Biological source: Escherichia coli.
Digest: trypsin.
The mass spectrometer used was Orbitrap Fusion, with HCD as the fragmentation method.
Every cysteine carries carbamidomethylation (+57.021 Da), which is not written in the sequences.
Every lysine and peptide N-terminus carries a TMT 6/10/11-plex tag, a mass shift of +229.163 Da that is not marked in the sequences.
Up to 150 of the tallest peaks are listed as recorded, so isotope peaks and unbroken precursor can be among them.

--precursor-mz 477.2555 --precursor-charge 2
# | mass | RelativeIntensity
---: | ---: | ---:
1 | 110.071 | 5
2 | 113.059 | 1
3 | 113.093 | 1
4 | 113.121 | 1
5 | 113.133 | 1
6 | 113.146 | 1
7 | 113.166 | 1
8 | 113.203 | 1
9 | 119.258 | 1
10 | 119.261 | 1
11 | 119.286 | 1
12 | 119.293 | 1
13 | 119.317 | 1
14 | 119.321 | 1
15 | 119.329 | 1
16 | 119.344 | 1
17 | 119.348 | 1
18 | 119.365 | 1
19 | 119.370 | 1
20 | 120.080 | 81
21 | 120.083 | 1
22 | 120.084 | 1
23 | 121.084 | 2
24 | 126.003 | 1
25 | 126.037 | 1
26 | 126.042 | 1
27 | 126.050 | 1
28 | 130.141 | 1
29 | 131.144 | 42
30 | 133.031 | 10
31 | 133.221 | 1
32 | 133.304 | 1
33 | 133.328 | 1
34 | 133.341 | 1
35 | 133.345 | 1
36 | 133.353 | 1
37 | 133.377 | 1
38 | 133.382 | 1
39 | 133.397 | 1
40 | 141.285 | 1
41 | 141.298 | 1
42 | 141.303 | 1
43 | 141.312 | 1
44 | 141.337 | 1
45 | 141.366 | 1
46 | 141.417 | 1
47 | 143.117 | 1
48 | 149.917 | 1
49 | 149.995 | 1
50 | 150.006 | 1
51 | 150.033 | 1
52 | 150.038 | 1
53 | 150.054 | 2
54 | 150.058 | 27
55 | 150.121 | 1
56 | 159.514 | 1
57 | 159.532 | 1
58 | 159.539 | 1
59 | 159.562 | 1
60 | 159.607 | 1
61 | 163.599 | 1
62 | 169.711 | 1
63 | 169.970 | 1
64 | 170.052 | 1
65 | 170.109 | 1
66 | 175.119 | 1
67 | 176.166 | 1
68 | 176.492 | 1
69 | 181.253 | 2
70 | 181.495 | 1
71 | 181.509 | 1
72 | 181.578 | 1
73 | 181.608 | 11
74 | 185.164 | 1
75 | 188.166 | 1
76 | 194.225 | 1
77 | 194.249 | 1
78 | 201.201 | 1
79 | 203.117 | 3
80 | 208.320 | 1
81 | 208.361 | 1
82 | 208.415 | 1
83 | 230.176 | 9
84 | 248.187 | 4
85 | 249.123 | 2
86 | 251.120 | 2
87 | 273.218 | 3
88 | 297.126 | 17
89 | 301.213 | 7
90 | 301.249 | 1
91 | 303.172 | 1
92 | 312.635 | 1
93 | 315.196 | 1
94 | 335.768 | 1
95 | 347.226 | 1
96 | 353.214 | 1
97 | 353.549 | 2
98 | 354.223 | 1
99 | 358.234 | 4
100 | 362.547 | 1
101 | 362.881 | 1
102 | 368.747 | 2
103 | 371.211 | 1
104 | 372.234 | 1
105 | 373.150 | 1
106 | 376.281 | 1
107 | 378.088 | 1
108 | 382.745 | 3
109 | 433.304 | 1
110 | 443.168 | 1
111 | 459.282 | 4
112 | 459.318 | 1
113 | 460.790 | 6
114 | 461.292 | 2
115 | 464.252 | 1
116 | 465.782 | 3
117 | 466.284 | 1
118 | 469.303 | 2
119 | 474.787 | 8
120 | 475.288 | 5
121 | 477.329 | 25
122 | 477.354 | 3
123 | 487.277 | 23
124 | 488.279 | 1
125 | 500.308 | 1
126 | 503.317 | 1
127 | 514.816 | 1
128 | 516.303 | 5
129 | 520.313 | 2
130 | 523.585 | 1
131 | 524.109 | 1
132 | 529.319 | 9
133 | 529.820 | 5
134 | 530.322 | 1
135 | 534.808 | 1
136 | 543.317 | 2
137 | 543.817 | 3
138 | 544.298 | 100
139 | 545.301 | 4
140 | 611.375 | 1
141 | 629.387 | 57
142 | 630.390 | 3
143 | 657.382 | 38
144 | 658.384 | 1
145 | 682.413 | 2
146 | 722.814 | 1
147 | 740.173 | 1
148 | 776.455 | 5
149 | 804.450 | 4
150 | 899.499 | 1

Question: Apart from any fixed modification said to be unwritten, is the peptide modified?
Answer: Negative.

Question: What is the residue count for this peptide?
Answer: The peptide is 7 residues long.

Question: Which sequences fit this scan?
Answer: AGEGIFM (very high)

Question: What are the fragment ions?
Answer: {"544.298": "b4", "120.080": "imm(F)", "629.387": "a5", "131.144": "reporter ion", "657.382": "b5", "150.058": "y1", "487.277": "b3", "297.126": "y2", "301.213": "b1", "516.303": "a4", "776.455": "a6", "459.282": "a3", "804.450": "b6", "545.301": "b4 13C", "358.234": "b2", "273.218": "a1", "630.390": "a5 13C", "121.084": "imm(F) 13C", "488.279": "b3 13C", "658.384": "b5 13C", "130.141": "reporter ion"}

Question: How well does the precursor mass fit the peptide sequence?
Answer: m/z calculated: 477.2518. Resulting error: +7.7 ppm.

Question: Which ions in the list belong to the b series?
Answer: b1, b2, b3, b4, b5 and b6.